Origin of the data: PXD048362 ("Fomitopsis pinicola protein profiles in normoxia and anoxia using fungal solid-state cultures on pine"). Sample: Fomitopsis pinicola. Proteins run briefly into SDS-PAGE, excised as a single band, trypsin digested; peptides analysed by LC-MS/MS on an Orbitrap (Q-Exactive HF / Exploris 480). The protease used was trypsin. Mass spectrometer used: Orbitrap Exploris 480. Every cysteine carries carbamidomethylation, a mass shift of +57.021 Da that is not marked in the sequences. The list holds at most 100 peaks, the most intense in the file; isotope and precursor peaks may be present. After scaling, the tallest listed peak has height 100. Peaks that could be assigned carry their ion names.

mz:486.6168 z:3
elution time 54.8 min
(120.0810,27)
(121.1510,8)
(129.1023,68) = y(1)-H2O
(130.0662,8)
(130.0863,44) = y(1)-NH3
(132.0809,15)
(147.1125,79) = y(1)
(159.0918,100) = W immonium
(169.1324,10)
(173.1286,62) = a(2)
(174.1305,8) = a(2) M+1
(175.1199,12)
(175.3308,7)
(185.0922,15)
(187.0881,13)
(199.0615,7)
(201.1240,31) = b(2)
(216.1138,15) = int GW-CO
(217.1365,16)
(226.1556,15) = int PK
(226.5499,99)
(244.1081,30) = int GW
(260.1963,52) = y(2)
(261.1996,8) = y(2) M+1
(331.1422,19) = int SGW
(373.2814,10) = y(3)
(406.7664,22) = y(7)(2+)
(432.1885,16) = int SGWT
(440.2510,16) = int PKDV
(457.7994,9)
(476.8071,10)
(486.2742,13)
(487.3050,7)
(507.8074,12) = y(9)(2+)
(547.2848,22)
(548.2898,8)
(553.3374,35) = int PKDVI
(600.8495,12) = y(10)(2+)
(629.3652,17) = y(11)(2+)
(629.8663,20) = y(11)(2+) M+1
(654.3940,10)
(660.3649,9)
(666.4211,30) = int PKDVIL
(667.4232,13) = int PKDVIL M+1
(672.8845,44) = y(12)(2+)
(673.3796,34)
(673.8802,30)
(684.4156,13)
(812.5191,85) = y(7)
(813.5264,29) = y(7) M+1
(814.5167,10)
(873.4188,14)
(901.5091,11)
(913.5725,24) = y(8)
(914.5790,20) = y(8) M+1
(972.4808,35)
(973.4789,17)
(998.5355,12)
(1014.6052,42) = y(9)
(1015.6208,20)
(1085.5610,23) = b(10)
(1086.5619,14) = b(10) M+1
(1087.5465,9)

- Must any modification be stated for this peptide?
  Nope.

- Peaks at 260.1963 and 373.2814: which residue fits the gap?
  Spacing 113.0851 -> leucine or isoleucine (L/I), residue mass 113.0841.

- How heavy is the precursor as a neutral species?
  The value is 1456.829 Da, the product of (m/z − 1.00728) and 3.

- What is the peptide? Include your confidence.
  ISGWTTPKDVILK (confidence 0.99)